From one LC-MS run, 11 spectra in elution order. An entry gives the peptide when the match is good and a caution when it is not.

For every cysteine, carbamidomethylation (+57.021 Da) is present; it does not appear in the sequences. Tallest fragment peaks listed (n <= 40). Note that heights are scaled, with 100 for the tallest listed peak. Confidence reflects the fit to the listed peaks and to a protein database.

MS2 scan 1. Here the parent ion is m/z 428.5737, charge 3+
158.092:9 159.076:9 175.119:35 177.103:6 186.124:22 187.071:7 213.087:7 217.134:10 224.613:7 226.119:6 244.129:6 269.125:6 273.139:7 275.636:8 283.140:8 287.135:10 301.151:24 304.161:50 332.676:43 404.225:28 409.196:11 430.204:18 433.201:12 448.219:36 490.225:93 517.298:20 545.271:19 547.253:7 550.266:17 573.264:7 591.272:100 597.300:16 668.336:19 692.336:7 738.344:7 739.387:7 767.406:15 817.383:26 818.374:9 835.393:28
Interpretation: EVRPDAVIATGR, leaning
Explained peaks:
175.119	y1
404.225	y4
597.300	b5
668.336	b6
767.406	b7
158.092	y1-NH3

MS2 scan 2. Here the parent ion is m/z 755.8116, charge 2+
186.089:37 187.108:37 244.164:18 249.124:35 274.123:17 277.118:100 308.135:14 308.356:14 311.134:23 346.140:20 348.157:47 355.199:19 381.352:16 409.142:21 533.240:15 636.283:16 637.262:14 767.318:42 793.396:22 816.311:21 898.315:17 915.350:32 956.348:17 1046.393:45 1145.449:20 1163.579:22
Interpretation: GQDDRTSNDEM[Oxidation]AR, tentative
Explained peaks:
637.262	y5
186.089	b2

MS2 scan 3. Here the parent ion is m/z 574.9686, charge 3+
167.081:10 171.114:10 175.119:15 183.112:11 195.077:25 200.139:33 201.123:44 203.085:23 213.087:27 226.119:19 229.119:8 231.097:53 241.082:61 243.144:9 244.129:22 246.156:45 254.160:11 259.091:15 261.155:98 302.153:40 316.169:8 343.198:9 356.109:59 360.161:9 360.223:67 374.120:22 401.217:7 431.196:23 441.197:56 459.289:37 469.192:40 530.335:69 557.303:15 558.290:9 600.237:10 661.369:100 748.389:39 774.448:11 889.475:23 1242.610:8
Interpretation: NLPRPPQFATPAEER, tentative
Explained peaks:
175.119	y1
1242.610	y11
748.389	y13^2
200.139	a2
Further peaks fit a co-eluting peptide: EEDIMAVVNK/2 at m/z 574.29, with b2 259.091, y2 261.155, y3 360.223, b3 374.120, y4 459.289, y6 661.369, y8 889.475

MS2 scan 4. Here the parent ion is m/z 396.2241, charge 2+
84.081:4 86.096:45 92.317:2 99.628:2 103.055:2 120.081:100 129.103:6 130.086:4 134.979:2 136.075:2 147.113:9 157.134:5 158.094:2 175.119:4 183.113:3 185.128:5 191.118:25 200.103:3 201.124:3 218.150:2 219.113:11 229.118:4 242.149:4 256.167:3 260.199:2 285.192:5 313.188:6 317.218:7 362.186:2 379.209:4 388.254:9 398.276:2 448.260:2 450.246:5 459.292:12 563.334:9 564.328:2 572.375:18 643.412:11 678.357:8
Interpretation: IDLAFGR, leaning
Explained peaks:
175.119	y1
379.209	y3
450.246	y4
563.334	y5
678.357	y6
229.118	b2
158.094	y1-NH3
362.186	y3-NH3
201.124	a2
157.134	internal LA-CO
185.128	internal LA
191.118	internal AF-CO
219.113	internal AF
86.096	L/I immonium
120.081	F immonium

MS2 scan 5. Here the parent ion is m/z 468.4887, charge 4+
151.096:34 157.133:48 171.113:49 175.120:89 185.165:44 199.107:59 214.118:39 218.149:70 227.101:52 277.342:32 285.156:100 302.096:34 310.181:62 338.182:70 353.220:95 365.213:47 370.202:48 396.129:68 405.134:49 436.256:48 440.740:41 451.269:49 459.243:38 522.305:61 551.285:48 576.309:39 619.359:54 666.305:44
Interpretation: no reliable match

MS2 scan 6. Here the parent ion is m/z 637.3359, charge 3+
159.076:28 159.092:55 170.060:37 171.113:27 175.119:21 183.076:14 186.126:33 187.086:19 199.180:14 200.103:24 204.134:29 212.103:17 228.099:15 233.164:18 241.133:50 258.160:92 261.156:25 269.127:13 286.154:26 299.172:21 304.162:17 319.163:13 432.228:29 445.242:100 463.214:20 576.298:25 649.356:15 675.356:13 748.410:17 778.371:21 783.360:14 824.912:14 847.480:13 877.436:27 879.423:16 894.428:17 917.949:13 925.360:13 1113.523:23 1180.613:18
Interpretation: WVAQVVNHVVFADPSNK, fairly confident
Explained peaks:
261.156	y2
445.242	y4
778.371	y7
877.436	y8
286.154	b2
258.160	a2
299.172	internal VAQ
159.092	W immonium

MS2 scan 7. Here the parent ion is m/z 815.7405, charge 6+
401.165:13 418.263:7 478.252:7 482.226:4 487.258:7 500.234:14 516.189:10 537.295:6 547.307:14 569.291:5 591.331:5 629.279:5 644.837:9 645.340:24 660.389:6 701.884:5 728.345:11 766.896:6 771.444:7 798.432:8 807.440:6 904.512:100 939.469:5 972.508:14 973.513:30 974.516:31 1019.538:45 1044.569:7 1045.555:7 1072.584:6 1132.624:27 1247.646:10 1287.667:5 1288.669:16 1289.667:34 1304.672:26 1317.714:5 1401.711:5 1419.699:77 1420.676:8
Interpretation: no confident match
A peptide near this m/z would explain some peaks: VLDGDLDPFIEASLK/2 at m/z 816.43, with y4 418.263, b5 500.234, y5 547.307, y6 660.389, b7 728.345, y8 904.512, y9 1019.538, y10 1132.624, y11 1247.646, y12 1304.672, y13 1419.699

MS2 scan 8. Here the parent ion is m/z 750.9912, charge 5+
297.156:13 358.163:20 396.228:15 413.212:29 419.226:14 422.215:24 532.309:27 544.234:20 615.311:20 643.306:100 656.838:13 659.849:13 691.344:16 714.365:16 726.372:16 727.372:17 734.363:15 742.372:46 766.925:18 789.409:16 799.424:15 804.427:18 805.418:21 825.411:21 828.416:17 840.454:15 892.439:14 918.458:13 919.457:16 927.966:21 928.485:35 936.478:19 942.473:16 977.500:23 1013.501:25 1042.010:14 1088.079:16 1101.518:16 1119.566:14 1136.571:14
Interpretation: no reliable match

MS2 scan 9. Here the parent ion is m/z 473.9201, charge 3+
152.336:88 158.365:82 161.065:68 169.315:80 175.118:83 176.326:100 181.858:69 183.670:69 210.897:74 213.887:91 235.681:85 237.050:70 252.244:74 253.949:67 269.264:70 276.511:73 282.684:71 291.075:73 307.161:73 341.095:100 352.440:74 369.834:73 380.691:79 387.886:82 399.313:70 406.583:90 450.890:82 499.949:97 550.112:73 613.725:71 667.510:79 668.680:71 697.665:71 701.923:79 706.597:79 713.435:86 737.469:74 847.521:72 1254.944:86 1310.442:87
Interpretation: unassigned

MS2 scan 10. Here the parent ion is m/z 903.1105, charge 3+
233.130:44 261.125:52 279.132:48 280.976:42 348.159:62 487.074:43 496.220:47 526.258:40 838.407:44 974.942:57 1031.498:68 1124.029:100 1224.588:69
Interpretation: unidentified

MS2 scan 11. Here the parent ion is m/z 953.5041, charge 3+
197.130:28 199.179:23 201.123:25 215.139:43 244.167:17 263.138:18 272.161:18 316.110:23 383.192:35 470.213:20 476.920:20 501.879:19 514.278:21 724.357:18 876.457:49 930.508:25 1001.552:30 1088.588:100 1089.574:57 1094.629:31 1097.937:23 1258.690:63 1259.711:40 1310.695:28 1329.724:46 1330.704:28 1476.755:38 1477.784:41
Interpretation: not identified

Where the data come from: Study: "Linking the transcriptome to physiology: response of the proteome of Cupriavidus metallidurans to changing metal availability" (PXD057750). Sample from Cupriavidus metallidurans CH34. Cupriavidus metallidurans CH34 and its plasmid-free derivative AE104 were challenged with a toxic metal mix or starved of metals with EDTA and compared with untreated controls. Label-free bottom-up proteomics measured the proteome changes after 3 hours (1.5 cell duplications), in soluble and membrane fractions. Conditions of this sample: medium: Tris-buffered mineral salt medium with sodium gluconate. Proteolytic enzyme: trypsin. The fragmentation method was HCD, and the measurements were made on Orbitrap Exploris 480.